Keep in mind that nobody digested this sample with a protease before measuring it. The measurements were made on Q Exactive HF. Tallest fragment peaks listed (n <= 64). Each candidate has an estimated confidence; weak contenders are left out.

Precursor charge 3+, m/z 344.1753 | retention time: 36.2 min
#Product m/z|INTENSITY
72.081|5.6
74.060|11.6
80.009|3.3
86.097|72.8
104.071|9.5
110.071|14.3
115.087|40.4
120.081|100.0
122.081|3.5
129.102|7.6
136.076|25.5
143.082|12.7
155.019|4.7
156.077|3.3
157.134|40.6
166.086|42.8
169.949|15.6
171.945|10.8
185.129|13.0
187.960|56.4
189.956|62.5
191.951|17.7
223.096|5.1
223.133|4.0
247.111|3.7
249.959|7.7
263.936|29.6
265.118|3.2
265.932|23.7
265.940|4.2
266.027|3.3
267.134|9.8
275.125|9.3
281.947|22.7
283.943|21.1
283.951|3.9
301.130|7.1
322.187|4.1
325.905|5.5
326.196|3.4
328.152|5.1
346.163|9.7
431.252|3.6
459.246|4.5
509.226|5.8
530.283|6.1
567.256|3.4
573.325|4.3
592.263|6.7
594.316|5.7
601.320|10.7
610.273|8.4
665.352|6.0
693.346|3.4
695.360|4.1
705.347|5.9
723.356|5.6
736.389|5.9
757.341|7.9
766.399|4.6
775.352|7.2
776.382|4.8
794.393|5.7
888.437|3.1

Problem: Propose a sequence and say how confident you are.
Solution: AAIAHHYTF (99%)

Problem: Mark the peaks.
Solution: 166.09 is y1, 267.13 is y2, 567.26 is y4, 775.35 is y6, 888.44 is y7, 143.08 is b2, 601.32 is b6, 275.13 is y4-H2O²⁺, 757.34 is y6-H2O, 115.09 is a2, 573.33 is a6, 157.13 is internal AI-CO, 185.13 is internal AI, 265.12 is internal YT, 301.13 is internal HY, 322.19 is internal IAH, 346.16 is internal AHH, 459.25 is internal IAHH, 509.23 is internal AHHY, 74.06 is immonium T, 86.10 is immonium L/I, 110.07 is immonium H, 120.08 is immonium F, 136.08 is immonium Y